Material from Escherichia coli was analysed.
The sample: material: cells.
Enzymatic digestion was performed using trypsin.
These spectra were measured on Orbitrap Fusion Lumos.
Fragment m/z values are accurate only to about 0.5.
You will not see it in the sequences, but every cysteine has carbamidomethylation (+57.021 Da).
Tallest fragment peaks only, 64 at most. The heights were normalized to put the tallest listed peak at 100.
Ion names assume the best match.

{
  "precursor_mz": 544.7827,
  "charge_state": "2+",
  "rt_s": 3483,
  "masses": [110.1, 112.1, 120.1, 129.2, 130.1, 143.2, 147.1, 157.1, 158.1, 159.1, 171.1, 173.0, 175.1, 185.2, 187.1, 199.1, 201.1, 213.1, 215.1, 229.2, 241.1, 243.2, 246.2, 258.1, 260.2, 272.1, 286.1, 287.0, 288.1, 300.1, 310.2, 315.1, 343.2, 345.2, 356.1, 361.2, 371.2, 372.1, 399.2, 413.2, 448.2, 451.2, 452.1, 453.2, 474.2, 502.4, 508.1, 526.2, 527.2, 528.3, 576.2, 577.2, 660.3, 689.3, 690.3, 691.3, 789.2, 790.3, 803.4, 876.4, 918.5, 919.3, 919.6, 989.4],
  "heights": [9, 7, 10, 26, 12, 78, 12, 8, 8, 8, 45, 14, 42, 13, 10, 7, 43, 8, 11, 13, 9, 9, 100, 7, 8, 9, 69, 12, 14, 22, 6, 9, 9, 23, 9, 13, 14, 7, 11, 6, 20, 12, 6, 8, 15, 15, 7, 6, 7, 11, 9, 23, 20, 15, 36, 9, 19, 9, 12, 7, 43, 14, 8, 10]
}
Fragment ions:
mz,ion
143.2,a2
157.1,y1-18
171.1,b2
175.1,y1
246.2,y2
258.1,a3
286.1,b3
343.2,y3-18
361.2,y3
371.2,a4
399.2,b4
448.2,y4
577.2,y5
690.3,y6
691.3,y6 13C
803.4,y7
918.5,y8
919.3,y8 13C
989.4,y9
Best match: VADILESN[+0.9840]AR
Probability correct: 99%
PTMs: deamidation on N8 | Elemental formula: C45H77N13O18 | Error: -0.1 ppm | Share of listed intensity explained: 52% | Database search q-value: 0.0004 | From protein: Bifunctional aspartokinase/homoserine dehydrogenase 1 (thrA, P00561) | Position in protein: 20-29 | Residues whose order the peaks leave open: none